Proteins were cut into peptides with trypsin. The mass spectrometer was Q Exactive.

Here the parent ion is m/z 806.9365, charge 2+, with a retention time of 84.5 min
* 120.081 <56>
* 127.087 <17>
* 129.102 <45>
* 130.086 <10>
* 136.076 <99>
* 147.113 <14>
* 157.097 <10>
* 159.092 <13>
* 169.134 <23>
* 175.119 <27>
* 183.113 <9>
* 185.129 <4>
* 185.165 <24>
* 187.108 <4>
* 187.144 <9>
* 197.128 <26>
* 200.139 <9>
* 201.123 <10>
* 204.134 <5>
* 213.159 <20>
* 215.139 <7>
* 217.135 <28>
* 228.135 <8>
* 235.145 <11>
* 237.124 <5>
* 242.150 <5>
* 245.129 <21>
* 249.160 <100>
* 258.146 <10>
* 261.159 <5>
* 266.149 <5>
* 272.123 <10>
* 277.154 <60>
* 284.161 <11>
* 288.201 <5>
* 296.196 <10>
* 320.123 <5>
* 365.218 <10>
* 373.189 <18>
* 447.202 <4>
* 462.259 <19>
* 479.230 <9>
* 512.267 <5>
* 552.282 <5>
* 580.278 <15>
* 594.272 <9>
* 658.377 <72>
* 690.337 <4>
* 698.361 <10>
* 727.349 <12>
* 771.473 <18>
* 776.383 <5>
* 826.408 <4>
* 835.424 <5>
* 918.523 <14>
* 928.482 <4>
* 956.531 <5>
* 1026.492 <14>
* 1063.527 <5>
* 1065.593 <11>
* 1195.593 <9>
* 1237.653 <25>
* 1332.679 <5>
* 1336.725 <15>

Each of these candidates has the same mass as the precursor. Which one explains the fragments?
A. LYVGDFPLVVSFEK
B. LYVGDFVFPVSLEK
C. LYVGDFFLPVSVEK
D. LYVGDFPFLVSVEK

C

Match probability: 99%
Fragment annotation: 249.16 = a2, 136.08 = imm(Y), 658.38 = y6, 277.15 = b2, 120.08 = imm(F), 129.10 = y1-H2O, 197.13 = internal-PV, 1237.65 = y11, 169.13 = internal-PV-CO, 462.26 = y4, 771.47 = y7, 1336.73 = y12, 918.52 = y8, 147.11 = y1, 284.16 = internal-PVS, 1065.59 = y9, 272.12 = internal-VGD, 130.09 = y1-NH3, 258.15 = y2-H2O, 157.10 = internal-VG, 266.15 = internal-PVS-H2O, 320.12 = internal-GDF, 261.16 = internal-FL, 187.11 = internal-VS